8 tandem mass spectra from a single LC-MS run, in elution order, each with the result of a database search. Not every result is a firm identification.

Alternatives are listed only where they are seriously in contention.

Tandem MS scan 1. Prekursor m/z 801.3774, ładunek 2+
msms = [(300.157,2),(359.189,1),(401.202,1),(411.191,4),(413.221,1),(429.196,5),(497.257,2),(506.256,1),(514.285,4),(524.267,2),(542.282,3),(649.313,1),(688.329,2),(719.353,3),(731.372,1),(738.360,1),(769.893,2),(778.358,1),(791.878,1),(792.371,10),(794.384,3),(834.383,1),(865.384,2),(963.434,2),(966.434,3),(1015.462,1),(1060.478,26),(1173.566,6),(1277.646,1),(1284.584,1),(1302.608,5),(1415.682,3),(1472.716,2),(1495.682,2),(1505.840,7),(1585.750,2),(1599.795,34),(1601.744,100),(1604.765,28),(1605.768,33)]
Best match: EGLELPEDEEEK[Carbamidomethyl]K
P(correct): 25%
Next best: EGLELPEDE[Carbamidomethyl]EEKK (prob. 15%); EGLELPEDEEE[Carbamidomethyl]KK (prob. 15%); EGLELPEDEE[Carbamidomethyl]EKK (prob. 15%)
The site of the modification is ambiguous.
Peak assignments (top candidate): b3 = 300.16 | a4 = 401.20 | b4-18 = 411.19 | b4 = 429.20 | a5 = 514.29 | b5-18 = 524.27 | b5 = 542.28 | y5 = 719.35 | prec-18^2 = 792.37 | y6 = 834.38 | b8-18 = 865.38 | y7 = 963.43 | y8 = 1060.48 | y9 = 1173.57 | y10-18 = 1284.58 | y10 = 1302.61 | y11 = 1415.68 | y12 = 1472.72 | prec = 1601.74

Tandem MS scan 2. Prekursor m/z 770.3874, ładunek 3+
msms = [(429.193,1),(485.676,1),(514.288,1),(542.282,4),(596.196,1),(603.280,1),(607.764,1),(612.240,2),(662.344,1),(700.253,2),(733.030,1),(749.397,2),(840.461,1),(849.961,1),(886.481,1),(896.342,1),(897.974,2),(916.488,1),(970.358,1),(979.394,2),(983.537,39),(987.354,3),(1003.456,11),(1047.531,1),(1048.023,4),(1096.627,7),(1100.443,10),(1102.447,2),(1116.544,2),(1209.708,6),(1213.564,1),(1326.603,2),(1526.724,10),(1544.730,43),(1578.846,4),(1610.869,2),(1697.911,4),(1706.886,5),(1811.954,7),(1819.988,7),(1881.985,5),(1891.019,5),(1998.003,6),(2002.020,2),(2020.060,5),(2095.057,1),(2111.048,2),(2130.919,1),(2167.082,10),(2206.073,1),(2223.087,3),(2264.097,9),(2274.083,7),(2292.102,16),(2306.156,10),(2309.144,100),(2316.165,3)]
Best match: NTND[Dehydrated]ANSC[Carbamidomethyl]QIIIPQNQVNRK
P(correct): 30%
Next best: NT[Dehydrated]NDANSC[Carbamidomethyl]QIIIPQNQVNRK (prob. 5%)
The site of the modification is ambiguous.
Peak assignments (top candidate): b6 = 612.24 | y14-18^2 = 840.46 | y7 = 886.48 | y15-17^2 = 897.97 | y8 = 983.54 | b9 = 987.35 | y18^2 = 1047.53 | y9 = 1096.63 | b10 = 1100.44 | y10 = 1209.71 | b12 = 1326.60 | y13 = 1610.87 | y14 = 1697.91 | y15 = 1811.95 | prec = 2309.14

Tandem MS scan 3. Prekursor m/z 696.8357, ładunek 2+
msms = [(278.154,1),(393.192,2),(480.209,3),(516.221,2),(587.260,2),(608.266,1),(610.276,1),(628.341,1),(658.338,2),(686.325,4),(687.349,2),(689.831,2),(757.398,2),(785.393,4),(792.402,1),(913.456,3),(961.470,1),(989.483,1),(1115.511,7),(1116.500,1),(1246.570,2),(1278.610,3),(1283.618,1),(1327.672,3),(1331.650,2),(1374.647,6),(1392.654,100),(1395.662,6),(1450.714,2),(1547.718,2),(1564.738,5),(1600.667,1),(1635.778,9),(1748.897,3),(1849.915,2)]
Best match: RFD[Dehydrated]DAVVQSDMK
P(correct): 45%
Next best: RFDD[Dehydrated]AVVQSDMK (prob. 45%)
The site of the modification is ambiguous.
Peak assignments (top candidate): y2 = 278.15 | y4 = 480.21 | b4 = 516.22 | b5 = 587.26 | y5 = 608.27 | y11-17^2 = 610.28 | b6 = 686.33 | a7 = 757.40 | b7 = 785.39 | b8 = 913.46 | b10 = 1115.51 | b11 = 1246.57 | prec = 1392.65

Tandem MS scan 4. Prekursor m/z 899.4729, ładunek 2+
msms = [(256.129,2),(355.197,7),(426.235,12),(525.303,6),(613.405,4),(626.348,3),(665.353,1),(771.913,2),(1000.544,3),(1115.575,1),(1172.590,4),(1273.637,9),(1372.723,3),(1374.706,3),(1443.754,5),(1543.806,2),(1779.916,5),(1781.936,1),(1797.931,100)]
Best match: [Formyl]-QVVAVTGDGTNDGPALKK
P(correct): 40%
Peak assignments: b2 = 256.13 | b3 = 355.20 | b4 = 426.24 | b5 = 525.30 | y6 = 613.41 | b6 = 626.35 | b7-18 = 665.35 | y16^2 = 771.91 | y10 = 1000.54 | y11 = 1115.58 | y12 = 1172.59 | y13 = 1273.64 | y14 = 1372.72 | y15 = 1443.75 | prec = 1797.93

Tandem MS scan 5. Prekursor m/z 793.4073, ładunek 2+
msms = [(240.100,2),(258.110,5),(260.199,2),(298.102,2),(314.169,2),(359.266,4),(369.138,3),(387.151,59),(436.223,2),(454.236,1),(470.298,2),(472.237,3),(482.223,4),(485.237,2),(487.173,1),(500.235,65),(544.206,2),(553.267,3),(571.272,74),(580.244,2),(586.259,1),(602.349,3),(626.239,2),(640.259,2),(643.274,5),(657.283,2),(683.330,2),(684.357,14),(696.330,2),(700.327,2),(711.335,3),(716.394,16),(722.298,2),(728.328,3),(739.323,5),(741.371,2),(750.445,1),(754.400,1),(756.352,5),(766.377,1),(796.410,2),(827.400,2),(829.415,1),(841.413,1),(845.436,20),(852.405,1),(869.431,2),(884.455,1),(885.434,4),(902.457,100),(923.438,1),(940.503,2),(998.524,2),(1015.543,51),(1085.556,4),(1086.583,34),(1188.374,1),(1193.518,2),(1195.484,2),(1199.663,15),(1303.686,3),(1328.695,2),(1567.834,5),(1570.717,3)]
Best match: [Formyl]-ASAELALGENNEVLK
P(correct): 90%
Bonds covered: 10 of 14; Order taken from the database: A1-A3, N11-E12, L14-K15
Peak assignments: b3-18 = 240.10 | b3 = 258.11 | y2 = 260.20 | int(AEL) = 314.17 | y3 = 359.27 | b4-18 = 369.14 | b4 = 387.15 | y4-18 = 470.30 | a5 = 472.24 | b5-18 = 482.22 | b5 = 500.24 | b6-18 = 553.27 | b6 = 571.27 | y5 = 602.35 | b7 = 684.36 | y6 = 716.39 | b8 = 741.37 | y7 = 845.44 | b9-18 = 852.41 | y8-18 = 884.46 | y8-17 = 885.43 | y8 = 902.46 | y9-17 = 998.52 | y9 = 1015.54 | y10 = 1086.58 | y11 = 1199.66 | y12 = 1328.70

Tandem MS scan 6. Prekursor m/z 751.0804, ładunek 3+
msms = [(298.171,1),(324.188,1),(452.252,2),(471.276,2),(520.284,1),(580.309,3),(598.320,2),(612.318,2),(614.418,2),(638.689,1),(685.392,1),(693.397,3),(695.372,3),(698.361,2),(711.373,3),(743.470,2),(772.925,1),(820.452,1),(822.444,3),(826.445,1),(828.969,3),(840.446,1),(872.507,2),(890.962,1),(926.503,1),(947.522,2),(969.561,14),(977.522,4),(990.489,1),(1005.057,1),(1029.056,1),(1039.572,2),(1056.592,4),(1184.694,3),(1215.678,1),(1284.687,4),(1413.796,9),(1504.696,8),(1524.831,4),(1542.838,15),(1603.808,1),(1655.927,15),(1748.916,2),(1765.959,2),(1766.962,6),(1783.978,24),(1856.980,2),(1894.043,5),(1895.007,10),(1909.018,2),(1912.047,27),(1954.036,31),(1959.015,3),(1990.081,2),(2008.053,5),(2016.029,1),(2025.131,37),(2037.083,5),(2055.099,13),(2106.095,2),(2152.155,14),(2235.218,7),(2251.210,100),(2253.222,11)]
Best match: none found

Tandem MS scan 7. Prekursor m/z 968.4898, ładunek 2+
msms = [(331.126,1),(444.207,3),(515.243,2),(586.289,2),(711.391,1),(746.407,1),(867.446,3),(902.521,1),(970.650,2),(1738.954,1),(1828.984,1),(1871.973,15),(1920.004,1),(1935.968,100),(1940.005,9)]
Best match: [Formyl]-SGTGIAAMSVMRPELIM[Oxidation]K
P(correct): 35%
Peak assignments: b4 = 331.13 | b5 = 444.21 | b6 = 515.24 | b7 = 586.29 | y6 = 746.41 | y7 = 902.52 | prec = 1935.97

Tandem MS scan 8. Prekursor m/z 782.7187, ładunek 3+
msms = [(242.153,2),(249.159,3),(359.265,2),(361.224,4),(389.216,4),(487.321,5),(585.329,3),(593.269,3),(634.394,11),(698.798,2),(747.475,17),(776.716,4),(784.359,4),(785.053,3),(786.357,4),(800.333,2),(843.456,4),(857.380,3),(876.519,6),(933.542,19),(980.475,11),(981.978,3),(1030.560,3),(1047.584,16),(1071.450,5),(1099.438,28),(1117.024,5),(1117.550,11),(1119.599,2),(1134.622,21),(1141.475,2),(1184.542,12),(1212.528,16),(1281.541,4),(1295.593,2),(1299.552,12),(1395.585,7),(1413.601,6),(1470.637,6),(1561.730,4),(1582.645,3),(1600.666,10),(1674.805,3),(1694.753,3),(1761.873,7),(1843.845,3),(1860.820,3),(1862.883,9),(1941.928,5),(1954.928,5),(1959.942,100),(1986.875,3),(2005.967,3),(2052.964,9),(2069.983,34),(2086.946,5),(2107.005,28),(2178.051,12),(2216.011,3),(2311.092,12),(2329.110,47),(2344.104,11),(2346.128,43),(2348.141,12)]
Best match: IYDM[Oxidation]D[Dehydrated]KDGYISNGELFQVLK
P(correct): 30%
Next best: IYDM[Oxidation]DKD[Dehydrated]GYISNGELFQVLK (prob. 30%); IYD[Dehydrated]M[Oxidation]DKDGYISNGELFQVLK (prob. 30%)
The site of the modification is ambiguous.
Peak assignments (top candidate): a2 = 249.16 | y3 = 359.27 | int(LFQ) = 389.22 | y4 = 487.32 | y5 = 634.39 | b12-17^2 = 698.80 | y6 = 747.48 | prec-18^3 = 776.72 | b14^2 = 800.33 | y7 = 876.52 | y8 = 933.54 | y9-17 = 1030.56 | y9 = 1047.58 | a9 = 1071.45 | b9 = 1099.44 | y19^2 = 1117.02 | y10 = 1134.62 | b10 = 1212.53 | b11-18 = 1281.54 | b11 = 1299.55 | b12-18 = 1395.59 | b12 = 1413.60 | b13 = 1470.64 | b14-17 = 1582.65 | b15-18 = 1694.75 | y18-17 = 2052.96 | y18 = 2069.98 | b18 = 2086.95 | y19-17 = 2216.01 | prec = 2346.13

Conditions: Species of origin: Mus musculus. Recorded for this sample: extract: BONCAT-labelled protein enrichment (DBCO beads). The enzyme used for digestion was trypsin. Source instrument: timsTOF Pro.